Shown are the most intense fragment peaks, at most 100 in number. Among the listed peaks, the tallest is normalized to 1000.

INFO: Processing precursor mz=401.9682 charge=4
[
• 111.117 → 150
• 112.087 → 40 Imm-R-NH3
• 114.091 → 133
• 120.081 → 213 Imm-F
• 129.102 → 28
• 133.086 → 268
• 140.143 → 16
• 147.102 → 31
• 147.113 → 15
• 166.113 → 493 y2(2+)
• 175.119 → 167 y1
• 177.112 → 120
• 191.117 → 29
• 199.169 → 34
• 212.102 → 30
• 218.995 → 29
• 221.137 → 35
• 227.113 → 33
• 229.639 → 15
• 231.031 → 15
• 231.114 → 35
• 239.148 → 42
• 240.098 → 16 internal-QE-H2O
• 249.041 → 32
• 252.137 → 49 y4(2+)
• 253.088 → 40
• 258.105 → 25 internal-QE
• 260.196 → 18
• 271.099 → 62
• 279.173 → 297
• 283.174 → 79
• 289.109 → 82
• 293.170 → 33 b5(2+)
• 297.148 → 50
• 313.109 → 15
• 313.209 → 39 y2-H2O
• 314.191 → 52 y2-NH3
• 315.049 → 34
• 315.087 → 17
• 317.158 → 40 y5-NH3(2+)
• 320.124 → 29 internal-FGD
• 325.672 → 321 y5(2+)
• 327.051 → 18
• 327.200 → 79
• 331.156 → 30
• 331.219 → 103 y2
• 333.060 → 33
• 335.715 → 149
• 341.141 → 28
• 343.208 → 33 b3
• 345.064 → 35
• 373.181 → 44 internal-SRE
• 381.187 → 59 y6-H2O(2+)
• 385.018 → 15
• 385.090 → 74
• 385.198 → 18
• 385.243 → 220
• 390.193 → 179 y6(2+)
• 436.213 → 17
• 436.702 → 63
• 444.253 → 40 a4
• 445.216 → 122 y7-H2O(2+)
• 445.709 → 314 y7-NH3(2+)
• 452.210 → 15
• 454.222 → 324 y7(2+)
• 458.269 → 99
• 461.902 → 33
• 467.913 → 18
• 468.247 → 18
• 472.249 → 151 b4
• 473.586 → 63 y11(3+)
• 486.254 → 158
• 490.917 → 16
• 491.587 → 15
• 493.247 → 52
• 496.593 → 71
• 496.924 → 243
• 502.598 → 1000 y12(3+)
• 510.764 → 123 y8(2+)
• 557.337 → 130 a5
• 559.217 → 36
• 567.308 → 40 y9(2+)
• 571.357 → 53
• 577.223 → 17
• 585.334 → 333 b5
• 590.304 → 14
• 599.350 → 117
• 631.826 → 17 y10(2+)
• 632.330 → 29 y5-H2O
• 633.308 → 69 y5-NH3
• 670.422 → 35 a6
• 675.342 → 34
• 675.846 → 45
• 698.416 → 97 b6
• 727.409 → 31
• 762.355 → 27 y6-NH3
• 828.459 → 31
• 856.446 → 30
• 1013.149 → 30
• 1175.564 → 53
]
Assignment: VSRELLQEFGDRR - 99%
Mods: none
Molecular formula: C68H113N23O22
Calculated mass: 1603.8431 Da
Share of listed intensity explained: 56%
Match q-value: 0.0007
Species: Caulobacter vibrioides
Precursor neutral mass: 1603.844 Da
Order not fixed by the main ion series: G10-D11

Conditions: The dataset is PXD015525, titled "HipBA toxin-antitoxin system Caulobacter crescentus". The sample originates from Caulobacter vibrioides NA1000. Experimental condition: strain: NA1000; material: cells; genotype: wild type; time: exponential phase; medium: PYE; extract: SCX fraction, IMAC phosphopeptide enrichment. enzyme=trypsin. Measured on Q Exactive (HCD).